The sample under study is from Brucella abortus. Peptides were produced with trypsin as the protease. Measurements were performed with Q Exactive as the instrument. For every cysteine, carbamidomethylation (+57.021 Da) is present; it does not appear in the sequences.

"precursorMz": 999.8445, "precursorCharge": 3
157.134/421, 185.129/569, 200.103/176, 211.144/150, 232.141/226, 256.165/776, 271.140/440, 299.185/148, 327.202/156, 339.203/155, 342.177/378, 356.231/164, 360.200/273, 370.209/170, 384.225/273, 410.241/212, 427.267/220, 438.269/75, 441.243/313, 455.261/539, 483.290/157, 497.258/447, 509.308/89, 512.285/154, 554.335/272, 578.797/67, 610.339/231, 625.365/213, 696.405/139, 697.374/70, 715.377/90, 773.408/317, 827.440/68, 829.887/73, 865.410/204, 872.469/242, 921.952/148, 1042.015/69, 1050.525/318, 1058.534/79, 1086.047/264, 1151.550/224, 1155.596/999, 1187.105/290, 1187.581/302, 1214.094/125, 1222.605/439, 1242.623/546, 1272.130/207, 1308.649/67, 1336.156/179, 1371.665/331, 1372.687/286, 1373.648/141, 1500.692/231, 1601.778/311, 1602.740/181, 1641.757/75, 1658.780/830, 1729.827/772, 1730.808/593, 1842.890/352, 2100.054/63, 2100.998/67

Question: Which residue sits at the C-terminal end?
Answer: Residue: arginine (R).

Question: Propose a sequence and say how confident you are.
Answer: ALAAGAVAAMAGSLLAGTEESPGEVYLHQGR [secure, 99%]

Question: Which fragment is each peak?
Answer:
a2	157.13
b2	185.13
int(AAG)	200.10
y2	232.14
b3	256.17
int(AAGA)	271.14
b4	327.20
a5	356.23
y3	360.20
b5	384.23
a6	427.27
b6	455.26
y4	497.26
b7	554.34
y5	610.34
b8	625.37
b9	696.41
y6	773.41
b10	827.44
y15++	829.89
y16++	865.41
y7	872.47
y17++	921.95
y20-NH3++	1042.02
y20++	1050.53
y9	1058.53
y21++	1086.05
y22++	1151.55
b14	1155.60
y24-NH3++	1214.09
y24++	1222.61
y11	1242.62
y25++	1272.13
y27++	1336.16
y12	1371.67
y13	1500.69
y14	1601.78
y15-NH3	1641.76
y15	1658.78
y16	1729.83
b21	1842.89
y20	2100.05

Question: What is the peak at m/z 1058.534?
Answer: The m/z 1058.534 peak is y9, meaning the last 9 residues (GEVYLHQGR), charge 1+.

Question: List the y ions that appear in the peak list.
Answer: y2, y3, y4, y5, y6, y7, y9, y11, y12, y13, y14, y15, y16, y17, y20, y21, y22, y24, y25 and y27.

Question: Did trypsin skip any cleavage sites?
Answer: No site was missed.